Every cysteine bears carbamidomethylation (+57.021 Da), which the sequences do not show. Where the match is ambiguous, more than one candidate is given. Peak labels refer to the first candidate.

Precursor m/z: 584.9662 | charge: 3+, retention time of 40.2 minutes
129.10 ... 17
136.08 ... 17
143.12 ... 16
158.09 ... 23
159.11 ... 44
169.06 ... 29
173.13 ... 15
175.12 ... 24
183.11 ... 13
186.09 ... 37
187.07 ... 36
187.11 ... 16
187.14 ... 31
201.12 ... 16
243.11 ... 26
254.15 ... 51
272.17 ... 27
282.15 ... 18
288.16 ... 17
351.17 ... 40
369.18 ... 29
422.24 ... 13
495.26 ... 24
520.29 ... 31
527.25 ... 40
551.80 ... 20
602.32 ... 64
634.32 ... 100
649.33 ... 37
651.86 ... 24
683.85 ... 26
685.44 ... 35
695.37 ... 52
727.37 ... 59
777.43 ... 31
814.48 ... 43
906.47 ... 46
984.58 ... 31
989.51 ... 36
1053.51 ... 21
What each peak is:
y1: 175.12
y2: 272.17
y4: 520.29
y5: 649.33
y6: 777.43
y7: 906.47
y8: 1053.51
y8^2: 527.25
y10^2: 634.32
y11^2: 683.85
y12^2: 727.37
b2: 187.07
y1-NH3: 158.09
y8-CH4SO: 989.51
y8-CH4SO^2: 495.26
y10-CH4SO^2: 602.32
y11-CH4SO^2: 651.86
y12-CH4SO^2: 695.37
b2-H2O: 169.06
b3-H2O: 282.15
b4-H2O: 369.18
SV-CO internal: 159.11
IS-CO internal: 173.13
IS-H2O internal: 183.11
SV internal: 187.11
IS internal: 201.12
SVT internal: 288.16
Best candidate: EGISVTLM[Oxidation]EKETFPR [very strong]
Chemical formula: C76H125N19O26S
Theoretical neutral mass: 1751.8764 Da
Bonds covered: 11 of 14
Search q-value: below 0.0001
Taxon: Frankia alni
Neutral mass: 1751.877 Da
Residues whose order the peaks leave open: E1-G2, T6-L7, T12-F13

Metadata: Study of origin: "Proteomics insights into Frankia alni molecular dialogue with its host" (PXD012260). The sample is from Frankia alni ACN14a. Sample details: strain: ACN14a. Proteins were cut into peptides with trypsin. Instrument used: Q Exactive.